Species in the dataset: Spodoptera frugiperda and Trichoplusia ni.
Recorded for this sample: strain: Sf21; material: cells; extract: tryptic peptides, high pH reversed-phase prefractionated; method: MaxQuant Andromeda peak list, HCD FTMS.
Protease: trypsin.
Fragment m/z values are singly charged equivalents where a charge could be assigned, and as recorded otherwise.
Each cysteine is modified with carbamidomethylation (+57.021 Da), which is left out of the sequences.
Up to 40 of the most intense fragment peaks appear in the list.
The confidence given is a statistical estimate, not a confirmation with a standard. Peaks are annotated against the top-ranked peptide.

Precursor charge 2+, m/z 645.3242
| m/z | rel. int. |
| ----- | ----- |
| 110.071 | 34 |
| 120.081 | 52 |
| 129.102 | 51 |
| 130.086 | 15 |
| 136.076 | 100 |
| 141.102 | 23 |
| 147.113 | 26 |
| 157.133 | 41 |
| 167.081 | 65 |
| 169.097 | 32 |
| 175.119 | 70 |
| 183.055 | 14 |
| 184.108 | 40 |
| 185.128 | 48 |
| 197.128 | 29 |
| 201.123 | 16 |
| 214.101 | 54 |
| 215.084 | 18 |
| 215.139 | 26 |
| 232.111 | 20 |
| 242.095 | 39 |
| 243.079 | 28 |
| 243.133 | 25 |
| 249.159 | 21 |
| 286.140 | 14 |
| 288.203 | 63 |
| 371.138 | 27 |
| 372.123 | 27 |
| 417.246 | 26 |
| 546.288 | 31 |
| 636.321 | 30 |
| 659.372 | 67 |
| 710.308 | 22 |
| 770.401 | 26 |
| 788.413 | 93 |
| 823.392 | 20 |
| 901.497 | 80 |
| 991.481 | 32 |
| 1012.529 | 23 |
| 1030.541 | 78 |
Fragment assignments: 175.119 y1, 215.139 internal-EI-CO, 232.111 a2, 242.095 b2-H2O, 243.079 b2-NH3, 243.133 internal-EI, 288.203 y2, 371.138 b3-H2O, 372.123 b3-NH3, 417.246 y3, 546.288 y4, 636.321 prec-H2O++, 659.372 y5, 770.401 y6-H2O, 788.413 y6, 901.497 y7, 1012.529 y8-H2O, 1030.541 y8
Leading candidate: QMEIELEELR (99%)
PTMs: none; Theoretical neutral mass: 1288.6333 Da; Precursor error: +0.4 ppm; Bonds covered: 8 of 9; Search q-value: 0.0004; Precursor neutral mass: 1288.634 Da; Order not shown by the fragments: Q1-M2